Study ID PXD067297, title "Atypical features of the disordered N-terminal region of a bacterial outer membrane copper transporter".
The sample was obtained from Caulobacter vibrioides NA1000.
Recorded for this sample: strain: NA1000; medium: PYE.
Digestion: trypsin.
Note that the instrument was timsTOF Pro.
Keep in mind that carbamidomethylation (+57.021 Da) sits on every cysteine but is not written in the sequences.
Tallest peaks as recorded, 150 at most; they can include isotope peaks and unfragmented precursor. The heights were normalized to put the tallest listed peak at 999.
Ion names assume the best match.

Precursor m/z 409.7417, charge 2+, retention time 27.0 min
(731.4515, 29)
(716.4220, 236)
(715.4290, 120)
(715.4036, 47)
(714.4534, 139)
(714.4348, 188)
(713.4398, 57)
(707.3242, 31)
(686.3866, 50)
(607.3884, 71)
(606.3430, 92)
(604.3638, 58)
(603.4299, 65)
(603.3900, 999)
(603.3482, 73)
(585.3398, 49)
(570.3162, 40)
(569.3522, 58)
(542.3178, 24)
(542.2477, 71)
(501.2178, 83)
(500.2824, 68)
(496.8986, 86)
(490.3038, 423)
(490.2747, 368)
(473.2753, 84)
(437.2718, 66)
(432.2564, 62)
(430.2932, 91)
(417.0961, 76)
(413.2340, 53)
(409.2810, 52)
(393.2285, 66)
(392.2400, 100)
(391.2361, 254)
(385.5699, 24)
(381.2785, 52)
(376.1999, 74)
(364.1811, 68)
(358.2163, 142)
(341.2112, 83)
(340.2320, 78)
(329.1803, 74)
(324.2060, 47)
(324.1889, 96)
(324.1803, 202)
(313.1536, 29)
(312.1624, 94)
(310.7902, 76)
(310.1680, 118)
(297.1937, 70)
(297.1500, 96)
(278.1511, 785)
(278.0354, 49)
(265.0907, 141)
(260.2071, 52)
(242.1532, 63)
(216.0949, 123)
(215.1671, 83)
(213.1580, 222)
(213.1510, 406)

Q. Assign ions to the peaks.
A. b2 at 216.09; y2 at 278.15; b3 at 329.18; y3 at 391.24; y3+i at 392.24; y4-NH3 at 473.28; y4 at 490.30; y5 at 603.39; y6-NH3 at 714.43; y6 at 731.45

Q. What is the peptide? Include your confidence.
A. {"SQLVIMK": 0.95}

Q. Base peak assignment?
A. m/z 603.3900 is identified as y5, representing the last 5 residues (LVIMK), charge 1+.

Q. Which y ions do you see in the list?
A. y2, y3, y4, y5 and y6.

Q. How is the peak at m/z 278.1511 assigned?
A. mz=278.1511; ion=y2; description=the last 2 residues (MK), charge 1+